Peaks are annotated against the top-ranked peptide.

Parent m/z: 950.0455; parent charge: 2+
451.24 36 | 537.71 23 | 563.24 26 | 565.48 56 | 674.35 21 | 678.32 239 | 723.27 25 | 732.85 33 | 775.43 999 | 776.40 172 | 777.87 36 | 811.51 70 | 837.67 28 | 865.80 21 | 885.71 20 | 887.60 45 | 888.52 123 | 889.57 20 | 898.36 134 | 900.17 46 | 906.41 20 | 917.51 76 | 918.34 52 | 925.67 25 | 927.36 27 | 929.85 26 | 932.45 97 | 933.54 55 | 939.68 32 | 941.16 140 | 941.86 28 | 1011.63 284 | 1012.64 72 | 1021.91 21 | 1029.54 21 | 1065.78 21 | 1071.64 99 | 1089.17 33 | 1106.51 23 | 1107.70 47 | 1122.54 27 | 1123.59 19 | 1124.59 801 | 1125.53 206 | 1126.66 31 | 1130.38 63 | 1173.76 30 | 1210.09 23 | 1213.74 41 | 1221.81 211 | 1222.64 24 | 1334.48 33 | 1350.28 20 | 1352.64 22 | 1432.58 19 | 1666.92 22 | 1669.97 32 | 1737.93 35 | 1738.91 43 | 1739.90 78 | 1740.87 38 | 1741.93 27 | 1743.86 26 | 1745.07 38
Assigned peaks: 451.24 -> y1 +K(tmtpro), 565.48 -> y2 +N, 775.43 -> y4 +PI, 888.52 -> y5 +I, 1221.81 -> y8 +GYI, 563.24 -> b3 +(tmtpro)-GNS, 898.36 -> b6 +DGY, 1011.63 -> b7 +I, 1124.59 -> b8 +I, 1106.51 -> b8-18, 1107.70 -> b8-17, 678.32 -> b4 or y3, 941.16 -> parent-18^2, 776.40 -> y4 13C, 889.57 -> y5 13C, 1012.64 -> b7 13C, 1125.53 -> b8 13C, 1222.64 -> y8 13C
Matches: {"(tmtpro)-GNSDGYIIPINK(tmtpro)": 0.99}
Formula: C73[13C]14H141N17[15N]4O25
Theoretical neutral mass: 1898.0759 Da
Precursor error: +0.3 ppm
Matched intensity: 68%
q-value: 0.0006
Protein's organism: Homo sapiens
Residues the ladder does not order: G1-S3, G5-Y6, P9-I10

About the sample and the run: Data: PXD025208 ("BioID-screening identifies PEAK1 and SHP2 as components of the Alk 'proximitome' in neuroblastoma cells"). Sampled organism(s): Homo sapiens. Experimental condition: strain: neuroblastoma cell line expressing inducible ALK-BirA*; material: cells; extract: streptavidin pull-down of biotinylated proteins. Cleavage enzyme: trypsin. Fragmentation by CID; spectra measured on Orbitrap Fusion Lumos. Fragment masses are of low resolution, good to about 0.5 m/z.